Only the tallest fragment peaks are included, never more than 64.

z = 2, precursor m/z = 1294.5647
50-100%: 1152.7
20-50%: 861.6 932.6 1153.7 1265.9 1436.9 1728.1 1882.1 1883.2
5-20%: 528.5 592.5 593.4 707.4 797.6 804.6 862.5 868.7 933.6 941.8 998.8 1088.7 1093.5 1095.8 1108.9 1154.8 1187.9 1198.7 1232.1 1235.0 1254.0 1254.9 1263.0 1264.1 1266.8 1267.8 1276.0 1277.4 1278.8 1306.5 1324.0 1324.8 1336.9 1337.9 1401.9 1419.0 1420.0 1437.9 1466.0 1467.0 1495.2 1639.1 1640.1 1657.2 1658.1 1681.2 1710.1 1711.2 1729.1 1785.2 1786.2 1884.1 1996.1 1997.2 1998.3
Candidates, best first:
1. VDASGYNPTW(+31.99)EAIGYAGPDPNSM(+15.99)K	85%
PTMs: dioxidation on W10 and oxidation on M23
Molecular formula: C112H162N28O41S
Intensity explained: 74%
Cleavages seen: 11 of 23
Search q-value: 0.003
Order not shown by the fragments: V1-D2, A3-S4, G5-Y6, P8-E11, G17-D19, P20-K24
Explained peaks:
y5	592.5
y8	861.6
y9	932.6
y10	1095.8
y11	1152.7
y12	1265.9
y13	1336.9
y17	1882.1
y17++	941.8
y18	1996.1
y18++	998.8
y20++	1108.9
y22++	1187.9
b12	1324.0
b13	1436.9
b15	1657.2
b16	1728.1
b19	1997.2
b13-H2O	1419.0
b15-H2O	1639.1
b15-NH3	1640.1
b16-H2O	1710.1
y6 or b7	707.4
y16 or b17	1785.2
y8 isotope	862.5
y9 isotope	933.6
y11 isotope	1153.7
y12 isotope	1266.8
b12 isotope	1324.8
y13 isotope	1337.9
b13 isotope	1437.9
b15 isotope	1658.1
b16 isotope	1729.1
y17 isotope	1883.2
b19 isotope	1998.3

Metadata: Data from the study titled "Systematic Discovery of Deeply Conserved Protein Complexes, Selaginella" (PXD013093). Taxonomy: Selaginella moellendorffii. Protease used: trypsin. Note that the instrument was Orbitrap Fusion Lumos. The fragment scans are low resolution (about ±0.5 m/z).